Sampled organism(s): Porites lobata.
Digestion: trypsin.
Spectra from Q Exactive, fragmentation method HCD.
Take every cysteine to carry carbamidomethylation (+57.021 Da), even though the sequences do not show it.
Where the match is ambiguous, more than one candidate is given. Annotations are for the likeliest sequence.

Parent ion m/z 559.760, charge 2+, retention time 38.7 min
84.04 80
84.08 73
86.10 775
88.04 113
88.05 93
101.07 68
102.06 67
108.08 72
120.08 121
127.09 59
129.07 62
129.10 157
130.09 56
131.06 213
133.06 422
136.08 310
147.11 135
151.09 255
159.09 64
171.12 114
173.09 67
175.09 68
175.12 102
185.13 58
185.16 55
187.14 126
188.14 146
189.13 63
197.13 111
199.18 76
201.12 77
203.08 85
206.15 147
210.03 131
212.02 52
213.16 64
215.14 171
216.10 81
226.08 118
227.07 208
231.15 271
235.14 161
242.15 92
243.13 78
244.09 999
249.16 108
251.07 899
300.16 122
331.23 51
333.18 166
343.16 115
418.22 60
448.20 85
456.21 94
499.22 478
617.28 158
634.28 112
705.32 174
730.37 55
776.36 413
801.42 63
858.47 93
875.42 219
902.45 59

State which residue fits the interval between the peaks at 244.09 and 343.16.
The difference is 99.07, which corresponds to valine (V), residue mass 99.07.

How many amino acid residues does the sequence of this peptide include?
Its length is 10 residues.

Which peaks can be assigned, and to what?
immonium E-H2O (84.04), immonium K-NH3 (84.08), a1 (88.04), immonium Q (101.07), immonium E (102.06), y1-H2O (129.10), y1-NH3 (130.09), y1 (147.11), immonium W (159.09), a2 (216.10), b2-H2O (226.08), b2-NH3 (227.07), int(VAA) (242.15), b2 (244.09), y3 (333.18), b3 (343.16), y4 (448.20), y5 (634.28), y6 (705.32), y7 (776.36), y8 (875.42)

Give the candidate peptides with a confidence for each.
DQVAAWDGEK
How sure: 0.99

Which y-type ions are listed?
y1, y3, y4, y5, y6, y7 and y8.